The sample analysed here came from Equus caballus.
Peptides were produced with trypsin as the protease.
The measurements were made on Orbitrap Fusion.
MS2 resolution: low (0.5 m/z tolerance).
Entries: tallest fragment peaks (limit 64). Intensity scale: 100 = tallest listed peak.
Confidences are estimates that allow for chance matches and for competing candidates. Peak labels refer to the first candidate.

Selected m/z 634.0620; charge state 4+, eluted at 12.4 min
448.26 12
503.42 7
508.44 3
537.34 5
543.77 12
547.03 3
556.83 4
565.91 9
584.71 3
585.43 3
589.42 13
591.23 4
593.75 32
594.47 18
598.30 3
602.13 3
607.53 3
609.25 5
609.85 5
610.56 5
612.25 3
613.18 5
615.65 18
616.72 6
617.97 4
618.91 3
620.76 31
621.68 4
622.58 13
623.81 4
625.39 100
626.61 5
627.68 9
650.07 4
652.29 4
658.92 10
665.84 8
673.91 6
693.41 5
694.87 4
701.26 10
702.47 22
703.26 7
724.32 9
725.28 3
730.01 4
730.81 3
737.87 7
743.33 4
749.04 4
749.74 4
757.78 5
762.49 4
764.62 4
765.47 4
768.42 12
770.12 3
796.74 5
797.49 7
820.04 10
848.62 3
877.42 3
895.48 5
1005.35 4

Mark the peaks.
503.42: y4, 762.49: y7 +ATS, 543.77: y10++ +ARP, 594.47: y11++ +T, 658.92: y12++ +E, 702.47: y13++ +S, 701.26: y21+++, 565.91: b14++, 768.42: b10-H2O or y24+++

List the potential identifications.
GSSGGSGAKPSDAASETARPATSTLNR (99%)

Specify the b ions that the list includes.
b14.

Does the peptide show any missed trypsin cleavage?
Count: 0.